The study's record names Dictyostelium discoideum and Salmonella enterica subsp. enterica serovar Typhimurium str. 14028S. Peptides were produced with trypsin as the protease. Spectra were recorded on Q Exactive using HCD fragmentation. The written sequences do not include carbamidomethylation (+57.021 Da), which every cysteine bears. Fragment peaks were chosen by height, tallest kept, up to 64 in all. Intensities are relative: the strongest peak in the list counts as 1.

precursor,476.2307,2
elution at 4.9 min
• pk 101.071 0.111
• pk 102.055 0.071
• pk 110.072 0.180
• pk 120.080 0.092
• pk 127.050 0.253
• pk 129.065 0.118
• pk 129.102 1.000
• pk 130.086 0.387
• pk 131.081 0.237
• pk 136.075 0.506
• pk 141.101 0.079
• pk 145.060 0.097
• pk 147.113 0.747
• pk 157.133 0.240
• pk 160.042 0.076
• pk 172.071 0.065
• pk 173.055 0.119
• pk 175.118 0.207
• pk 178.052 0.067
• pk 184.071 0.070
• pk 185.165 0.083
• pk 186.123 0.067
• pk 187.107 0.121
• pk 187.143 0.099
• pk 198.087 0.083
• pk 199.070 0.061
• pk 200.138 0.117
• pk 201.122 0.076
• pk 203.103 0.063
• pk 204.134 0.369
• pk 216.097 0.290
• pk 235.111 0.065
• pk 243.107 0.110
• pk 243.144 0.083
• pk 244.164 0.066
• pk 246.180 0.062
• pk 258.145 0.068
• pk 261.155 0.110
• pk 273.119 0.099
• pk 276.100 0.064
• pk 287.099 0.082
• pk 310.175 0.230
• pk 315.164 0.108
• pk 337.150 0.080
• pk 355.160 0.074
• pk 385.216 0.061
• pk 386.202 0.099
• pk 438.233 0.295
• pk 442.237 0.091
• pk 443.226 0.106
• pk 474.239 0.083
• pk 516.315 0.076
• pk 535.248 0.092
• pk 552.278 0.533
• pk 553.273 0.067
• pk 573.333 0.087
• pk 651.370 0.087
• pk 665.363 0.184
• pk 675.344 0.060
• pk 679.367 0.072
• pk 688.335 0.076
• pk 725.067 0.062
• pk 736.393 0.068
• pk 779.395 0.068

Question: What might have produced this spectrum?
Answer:
1) GDNINGAYK (prob. 99%)

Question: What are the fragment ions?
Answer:
y1+ +K: 147.113
y2+ +Y: 310.175
y4+ +GA: 438.233
y5+ +N: 552.278
y6+ +I: 665.363
y7+ +N: 779.395
b2+ +GD: 173.055
b3+ +N: 287.099
y1-H2O+: 129.102
y1-NH3+: 130.086
y5-NH3+: 535.248
a2+: 145.060
internal-NGA: 243.107
Y immonium: 136.075

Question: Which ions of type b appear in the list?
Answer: b2 and b3.